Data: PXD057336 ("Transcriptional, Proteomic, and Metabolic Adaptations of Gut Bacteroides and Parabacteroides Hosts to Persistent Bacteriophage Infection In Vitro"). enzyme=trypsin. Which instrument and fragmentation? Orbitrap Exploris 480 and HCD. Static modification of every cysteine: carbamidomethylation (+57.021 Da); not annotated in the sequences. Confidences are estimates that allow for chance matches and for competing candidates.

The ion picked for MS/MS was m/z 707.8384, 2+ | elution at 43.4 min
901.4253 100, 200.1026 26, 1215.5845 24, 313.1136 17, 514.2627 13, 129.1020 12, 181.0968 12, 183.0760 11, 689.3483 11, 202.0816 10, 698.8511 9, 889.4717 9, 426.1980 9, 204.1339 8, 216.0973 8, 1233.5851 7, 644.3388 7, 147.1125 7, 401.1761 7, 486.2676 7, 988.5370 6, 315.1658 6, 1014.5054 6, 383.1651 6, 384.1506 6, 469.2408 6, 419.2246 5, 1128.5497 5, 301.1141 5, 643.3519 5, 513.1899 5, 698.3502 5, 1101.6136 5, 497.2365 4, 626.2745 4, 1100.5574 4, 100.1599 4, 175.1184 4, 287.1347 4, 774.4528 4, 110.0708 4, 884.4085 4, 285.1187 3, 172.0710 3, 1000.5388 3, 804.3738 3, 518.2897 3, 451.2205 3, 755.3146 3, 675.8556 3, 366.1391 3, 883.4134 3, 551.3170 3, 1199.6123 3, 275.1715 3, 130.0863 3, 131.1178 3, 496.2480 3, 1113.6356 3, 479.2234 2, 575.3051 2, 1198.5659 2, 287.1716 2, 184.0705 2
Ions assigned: y1 = 147.1125 | y4 = 518.2897 | y5 = 575.3051 | y6 = 689.3483 | y7 = 804.3738 | y8 = 901.4253 | y8++ = 451.2205 | y9 = 1014.5054 | y10 = 1128.5497 | y11 = 1215.5845 | b2 = 200.1026 | b3 = 287.1347 | b4 = 401.1761 | b5 = 514.2627 | y1-H2O = 129.1020 | y1-NH3 = 130.0863 | y8-H2O = 883.4134 | y8-NH3 = 884.4085 | y11-NH3 = 1198.5659 | b2-NH3 = 183.0760 | b4-H2O = 383.1651 | b4-NH3 = 384.1506 | b5-H2O = 496.2480 | b5-NH3 = 497.2365 | a5 = 486.2676 | int. NG = 172.0710 | int. SN-H2O = 184.0705 | int. SN = 202.0816 | int. QS = 216.0973 | int. NGE = 301.1141 | int. SNI = 315.1658 | int. PDNGE = 513.1899 | int. PDNGEI = 626.2745
Likeliest peptide: AQSNIPDNGEIEK
Confidence: highly likely, 90%
Also possible: -
Mods: none | Monoisotopic mass: 1413.6736 Da | Precursor mass error: -8.0 ppm | Intensity explained: 66% | Bonds covered: 9 of 12 | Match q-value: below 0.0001 | Observed mass: 1413.662 Da | Stretches of unproven order: A1-Q2, E10-E12